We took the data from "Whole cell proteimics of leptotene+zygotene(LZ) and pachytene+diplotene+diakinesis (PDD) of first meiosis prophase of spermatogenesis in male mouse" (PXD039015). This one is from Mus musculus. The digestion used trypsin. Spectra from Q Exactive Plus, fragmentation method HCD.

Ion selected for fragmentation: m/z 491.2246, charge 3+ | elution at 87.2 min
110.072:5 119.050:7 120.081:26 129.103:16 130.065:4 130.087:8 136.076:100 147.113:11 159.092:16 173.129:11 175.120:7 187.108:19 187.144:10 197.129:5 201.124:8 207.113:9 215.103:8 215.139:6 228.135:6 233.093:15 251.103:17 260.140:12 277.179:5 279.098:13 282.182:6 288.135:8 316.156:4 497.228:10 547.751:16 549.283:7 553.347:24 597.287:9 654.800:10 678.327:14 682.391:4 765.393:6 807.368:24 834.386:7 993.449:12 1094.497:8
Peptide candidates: {"YDVTWEEMRDK": "confident, 99%"}
PTMs: none | Elemental formula: C64H94N16O22S | Calculated monoisotopic mass: 1470.6449 Da | Bonds covered: 8 of 10 | Measured neutral mass: 1470.652 Da
Fragment matches: y1-H2O (129.10) | y1-NH3 (130.09) | imm(Y) (136.08) | y1 (147.11) | imm(W) (159.09) | internal VT-CO (173.13) | internal DV-CO (187.11) | internal VT (201.12) | internal DV (215.10) | a2 (251.10) | internal TW-CO (260.14) | b2 (279.10) | internal TW (288.14) | y7^2 (497.23) | y8^2 (547.75) | y4 (549.28) | y9^2 (597.29) | y10^2 (654.80) | y5 (678.33) | y6 (807.37) | y7 (993.45) | y8 (1094.50)